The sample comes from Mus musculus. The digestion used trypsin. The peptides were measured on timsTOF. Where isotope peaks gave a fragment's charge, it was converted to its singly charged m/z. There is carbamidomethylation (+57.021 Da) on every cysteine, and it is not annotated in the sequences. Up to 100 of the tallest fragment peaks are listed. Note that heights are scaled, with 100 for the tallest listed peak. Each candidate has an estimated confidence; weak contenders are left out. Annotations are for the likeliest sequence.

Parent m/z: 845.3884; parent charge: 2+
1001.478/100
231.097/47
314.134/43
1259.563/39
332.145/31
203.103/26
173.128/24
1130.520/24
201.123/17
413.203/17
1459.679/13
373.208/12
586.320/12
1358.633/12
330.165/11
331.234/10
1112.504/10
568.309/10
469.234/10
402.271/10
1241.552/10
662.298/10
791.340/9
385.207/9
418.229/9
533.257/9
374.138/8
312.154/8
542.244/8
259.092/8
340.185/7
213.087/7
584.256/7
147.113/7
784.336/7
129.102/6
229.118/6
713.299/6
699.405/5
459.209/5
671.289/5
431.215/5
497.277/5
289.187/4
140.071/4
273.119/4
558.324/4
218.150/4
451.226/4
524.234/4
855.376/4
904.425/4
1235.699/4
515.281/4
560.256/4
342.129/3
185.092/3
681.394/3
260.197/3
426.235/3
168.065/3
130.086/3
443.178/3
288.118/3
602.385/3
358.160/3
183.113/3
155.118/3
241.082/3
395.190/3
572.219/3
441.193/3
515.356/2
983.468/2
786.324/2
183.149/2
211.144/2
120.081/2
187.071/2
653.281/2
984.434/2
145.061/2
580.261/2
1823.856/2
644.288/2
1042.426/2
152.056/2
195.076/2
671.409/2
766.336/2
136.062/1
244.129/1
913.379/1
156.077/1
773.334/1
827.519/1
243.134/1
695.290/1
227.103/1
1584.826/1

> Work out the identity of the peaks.
129.10 y1-H2O, 130.09 y1-NH3, 147.11 y1, 183.15 int PL-CO, 201.12 y2-NH3, 203.10 a2, 211.14 int PL, 213.09 b2-H2O, 218.15 y2, 227.10 int EP, 229.12 int VE, 231.10 b2, 241.08 int EE-H2O, 243.13 int LE, 259.09 int EE, 289.19 y3, 312.15 int ETV-H2O, 314.13 b3-H2O, 330.17 int ETV, 332.15 b3, 340.19 int EPL, 358.16 int VEE, 413.20 b4-H2O, 418.23 y4, 431.22 b4, 459.21 int ETVE, 533.26 y5, 542.24 b5-H2O, 560.26 b5, 584.26 int PLEED, 644.29 y6-H2O, 662.30 y6, 671.29 b6-H2O, 713.30 int PLEEDE, 773.33 y7-H2O, 791.34 y7, 904.43 y8, 983.47 y9-H2O, 1001.48 y9, 1112.50 y10-H2O, 1130.52 y10, 1241.55 y11-H2O, 1259.56 y11, 1358.63 y12, 1459.68 y13

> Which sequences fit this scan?
1. TETVEEPLEEDEAAK [almost certain, 99%]

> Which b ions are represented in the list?
b2, b3, b4 and b5.

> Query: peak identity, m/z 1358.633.
The peak at m/z 1358.633 belongs to y12, i.e. the last 12 residues (VEEPLEEDEAAK), charge 1+.